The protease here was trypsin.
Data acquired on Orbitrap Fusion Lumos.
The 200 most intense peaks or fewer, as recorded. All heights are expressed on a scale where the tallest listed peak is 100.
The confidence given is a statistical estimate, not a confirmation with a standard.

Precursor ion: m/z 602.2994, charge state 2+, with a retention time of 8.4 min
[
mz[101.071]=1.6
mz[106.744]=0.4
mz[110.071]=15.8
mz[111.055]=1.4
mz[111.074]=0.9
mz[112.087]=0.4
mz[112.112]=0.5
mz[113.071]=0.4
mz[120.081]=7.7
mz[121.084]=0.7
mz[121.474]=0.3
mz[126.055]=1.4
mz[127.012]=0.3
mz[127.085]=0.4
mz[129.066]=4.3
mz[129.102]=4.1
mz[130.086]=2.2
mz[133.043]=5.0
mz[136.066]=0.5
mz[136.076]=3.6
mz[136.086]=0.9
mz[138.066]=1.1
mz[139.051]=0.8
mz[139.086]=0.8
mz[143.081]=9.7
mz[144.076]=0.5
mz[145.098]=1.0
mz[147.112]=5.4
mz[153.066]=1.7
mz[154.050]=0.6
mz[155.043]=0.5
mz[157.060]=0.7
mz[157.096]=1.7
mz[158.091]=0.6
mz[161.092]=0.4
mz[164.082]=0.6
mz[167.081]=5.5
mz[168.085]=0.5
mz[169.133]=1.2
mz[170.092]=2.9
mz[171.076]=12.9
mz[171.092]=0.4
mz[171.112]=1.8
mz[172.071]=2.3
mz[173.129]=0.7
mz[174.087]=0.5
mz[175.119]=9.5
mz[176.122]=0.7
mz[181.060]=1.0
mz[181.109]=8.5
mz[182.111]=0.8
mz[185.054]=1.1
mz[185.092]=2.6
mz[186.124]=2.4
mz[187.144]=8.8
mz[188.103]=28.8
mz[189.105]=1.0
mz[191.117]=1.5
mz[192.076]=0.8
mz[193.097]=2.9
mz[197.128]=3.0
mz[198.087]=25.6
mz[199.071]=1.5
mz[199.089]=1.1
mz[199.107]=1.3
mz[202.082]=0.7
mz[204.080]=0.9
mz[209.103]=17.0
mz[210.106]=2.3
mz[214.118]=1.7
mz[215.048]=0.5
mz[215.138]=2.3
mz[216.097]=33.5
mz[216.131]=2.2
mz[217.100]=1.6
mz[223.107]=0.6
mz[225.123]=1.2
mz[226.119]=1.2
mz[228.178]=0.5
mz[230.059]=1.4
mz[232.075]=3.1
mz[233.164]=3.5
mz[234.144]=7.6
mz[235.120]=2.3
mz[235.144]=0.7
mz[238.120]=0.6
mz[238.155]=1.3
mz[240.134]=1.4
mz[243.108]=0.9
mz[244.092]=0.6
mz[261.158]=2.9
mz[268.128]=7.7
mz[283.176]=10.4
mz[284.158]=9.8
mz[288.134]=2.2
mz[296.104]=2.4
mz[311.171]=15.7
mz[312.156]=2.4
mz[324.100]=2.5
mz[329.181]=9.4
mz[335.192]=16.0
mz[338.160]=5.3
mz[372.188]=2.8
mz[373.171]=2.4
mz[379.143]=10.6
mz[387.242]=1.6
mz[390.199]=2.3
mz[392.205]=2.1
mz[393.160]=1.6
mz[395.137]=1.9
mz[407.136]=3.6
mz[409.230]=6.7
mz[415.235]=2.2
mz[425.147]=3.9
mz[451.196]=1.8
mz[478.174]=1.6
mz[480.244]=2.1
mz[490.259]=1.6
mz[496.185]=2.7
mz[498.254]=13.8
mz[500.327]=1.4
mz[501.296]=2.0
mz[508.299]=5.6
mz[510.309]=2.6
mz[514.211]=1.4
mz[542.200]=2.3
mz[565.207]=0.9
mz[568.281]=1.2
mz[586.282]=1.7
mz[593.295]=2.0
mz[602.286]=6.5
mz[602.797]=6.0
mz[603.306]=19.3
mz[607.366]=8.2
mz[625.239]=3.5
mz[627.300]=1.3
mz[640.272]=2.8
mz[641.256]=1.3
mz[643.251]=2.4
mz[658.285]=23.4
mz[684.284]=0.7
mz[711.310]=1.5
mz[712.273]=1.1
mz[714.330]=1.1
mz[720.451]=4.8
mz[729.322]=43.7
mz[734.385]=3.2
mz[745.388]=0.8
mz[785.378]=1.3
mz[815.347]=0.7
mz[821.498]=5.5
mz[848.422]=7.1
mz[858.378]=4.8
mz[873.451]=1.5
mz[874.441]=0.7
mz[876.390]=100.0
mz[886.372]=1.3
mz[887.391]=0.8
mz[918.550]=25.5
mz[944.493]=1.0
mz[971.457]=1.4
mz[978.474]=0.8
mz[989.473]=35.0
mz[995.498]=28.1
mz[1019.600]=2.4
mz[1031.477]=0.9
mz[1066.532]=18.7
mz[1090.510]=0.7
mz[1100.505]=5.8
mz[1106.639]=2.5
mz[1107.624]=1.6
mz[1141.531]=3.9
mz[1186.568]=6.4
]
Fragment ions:
  110.071 H immonium
  111.074 H immonium iso1
  112.087 R-NH3 immonium
  120.081 F immonium
  121.084 F immonium iso1
  158.091 y_1-NH3
  175.119 y_1
  176.122 y_1 iso1
  181.109 a_2
  182.111 a_2 iso1
  209.103 b_2
  210.106 b_2 iso1
  338.160 b_3-H2O
  490.259 y_4
  498.254 y_8^2
  593.295 precursor-H2O^2
  714.330 b_6
  734.385 y_6
  848.422 y_7
  978.474 y_8-NH3
  995.498 y_8
  1066.532 y_9
ID: HAFNMLISDR
Match probability: 99%
Calculated monoisotopic mass: 1202.5866 Da
Precursor mass error: -2.0 ppm
Matched intensity: 17%
Precursor neutral mass: 1202.584 Da